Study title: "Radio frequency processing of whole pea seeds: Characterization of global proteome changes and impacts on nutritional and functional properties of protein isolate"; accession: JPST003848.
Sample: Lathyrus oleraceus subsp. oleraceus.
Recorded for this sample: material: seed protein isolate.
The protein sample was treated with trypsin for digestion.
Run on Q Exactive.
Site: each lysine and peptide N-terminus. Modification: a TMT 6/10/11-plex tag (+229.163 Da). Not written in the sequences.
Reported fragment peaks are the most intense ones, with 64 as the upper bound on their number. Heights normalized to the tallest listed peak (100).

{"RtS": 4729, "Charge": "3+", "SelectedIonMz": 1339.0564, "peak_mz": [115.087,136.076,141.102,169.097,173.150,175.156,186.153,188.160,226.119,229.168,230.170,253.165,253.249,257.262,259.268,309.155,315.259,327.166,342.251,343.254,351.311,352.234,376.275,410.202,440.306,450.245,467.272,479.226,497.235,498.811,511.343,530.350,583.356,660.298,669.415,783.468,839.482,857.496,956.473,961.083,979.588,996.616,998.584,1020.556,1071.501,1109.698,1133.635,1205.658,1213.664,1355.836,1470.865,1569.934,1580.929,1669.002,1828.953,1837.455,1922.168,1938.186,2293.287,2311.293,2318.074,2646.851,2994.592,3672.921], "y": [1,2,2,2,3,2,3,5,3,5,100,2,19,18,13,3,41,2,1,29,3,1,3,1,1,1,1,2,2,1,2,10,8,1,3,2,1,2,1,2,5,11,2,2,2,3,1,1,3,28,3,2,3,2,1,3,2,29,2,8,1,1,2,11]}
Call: IPAGTTSYLVNQDDEEDLRVVDFVIPVNRPGK
Estimated confidence: high, 99%
Close rivals: none found
Molecular formula: C173[13C]8H290N44[15N]2O56
Theoretical neutral mass: 4014.1468 Da
Error: +0.1 ppm
Intensity explained: 73%
Assignments:
* 230.170 = cleaved tag
* 315.259 = a1+
* 1938.186 = y15+
* 343.254 = b1+
* 1355.836 = y10+
* 996.616 = y7+
* 3672.921 = y31+
* 530.350 = y3+
* 2311.293 = y18+
* 979.588 = y7-NH3+
* 1109.698 = y8+
* 226.119 = int(PAG)
* 669.415 = b5+
* 1470.865 = y11+
* 376.275 = y1+
* 1213.664 = y19++
* 1569.934 = y12+
* 2293.287 = y18-H2O+
* 1669.002 = y13+
* 1020.556 = b8+
* 961.083 = y15-NH3++
* 511.343 = b3+
* 141.102 = int(PA-CO)
* 136.076 = Imm-Y
* 169.097 = int(PA)
* 327.166 = int(PAGT)
* 857.496 = b7+
* 783.468 = y5-NH3+
* 839.482 = b7-H2O+
* 498.811 = y7++
* 440.306 = b2+
* 1133.635 = b9+
* 467.272 = int(PVNR)